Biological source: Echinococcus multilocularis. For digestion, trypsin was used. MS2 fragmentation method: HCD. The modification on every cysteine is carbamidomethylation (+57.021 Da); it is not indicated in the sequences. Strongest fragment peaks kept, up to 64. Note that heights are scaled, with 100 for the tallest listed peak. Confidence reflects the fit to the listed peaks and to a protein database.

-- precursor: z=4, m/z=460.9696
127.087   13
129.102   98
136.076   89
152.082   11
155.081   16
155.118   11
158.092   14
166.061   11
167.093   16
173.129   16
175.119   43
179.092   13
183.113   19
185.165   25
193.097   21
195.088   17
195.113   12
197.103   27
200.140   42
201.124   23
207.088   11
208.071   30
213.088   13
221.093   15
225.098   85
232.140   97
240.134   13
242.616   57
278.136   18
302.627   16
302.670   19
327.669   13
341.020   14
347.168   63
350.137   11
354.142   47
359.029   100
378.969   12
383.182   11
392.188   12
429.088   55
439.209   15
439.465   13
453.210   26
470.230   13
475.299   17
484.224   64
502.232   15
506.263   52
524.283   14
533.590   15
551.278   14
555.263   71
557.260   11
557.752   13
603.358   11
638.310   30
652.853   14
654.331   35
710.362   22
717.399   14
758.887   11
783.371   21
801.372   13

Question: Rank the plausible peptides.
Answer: SHEVKEQGYEVAHDGR [secure]

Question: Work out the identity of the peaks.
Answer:
y1 175.119
y2 232.140
y3 347.168
y4 484.224
y4²⁺ 242.616
y5 555.263
y5²⁺ 278.136
y6 654.331
y6²⁺ 327.669
y7 783.371
y7²⁺ 392.188
y9²⁺ 502.232
b2 225.098
b3 354.142
b4 453.210
y1-NH3 158.092
y7-H2O²⁺ 383.182
y10-H2O²⁺ 557.260
y10-NH3²⁺ 557.752
b2-H2O 207.088
b8-H2O²⁺ 439.209
a2 197.103
int(GY-CO) 193.097
int(GY) 221.093
int(GYE) 350.137
Imm-Y 136.076